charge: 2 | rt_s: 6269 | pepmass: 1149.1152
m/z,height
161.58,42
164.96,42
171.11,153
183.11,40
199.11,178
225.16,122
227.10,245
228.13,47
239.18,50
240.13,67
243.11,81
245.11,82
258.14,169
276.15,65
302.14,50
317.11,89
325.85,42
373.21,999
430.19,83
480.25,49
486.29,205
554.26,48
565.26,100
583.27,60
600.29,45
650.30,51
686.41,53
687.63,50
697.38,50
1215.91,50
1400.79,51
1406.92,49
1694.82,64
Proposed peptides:
1. VAVSDNLLDSINQEISLLPEK (confidence 90%)
PTMs: none | Molecular formula: C100H169N25O36 | Precursor mass error: -0.2 ppm | Intensity explained: 68% | Cleavages seen: 5 of 20 | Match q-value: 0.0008 | Protein's organism: Priestia megaterium | Observed mass: 2296.216 Da
Peak identities: 171.11 -> b_2 | 199.11 -> internal-PE-CO | 227.10 -> internal-PE | 228.13 -> internal-NL | 243.11 -> internal-NQ | 258.14 -> y_2-H2O | 276.15 -> y_2 | 302.14 -> internal-VSD | 317.11 -> internal-SDN | 373.21 -> y_3 | 430.19 -> internal-SDNL | 486.29 -> y_4 | 686.41 -> y_6

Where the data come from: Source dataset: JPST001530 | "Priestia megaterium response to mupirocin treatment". The analysed material came from Priestia megaterium NBRC 15308 = ATCC 14581. Protease for the digest: trypsin. The instrument in this experiment was Q Exactive.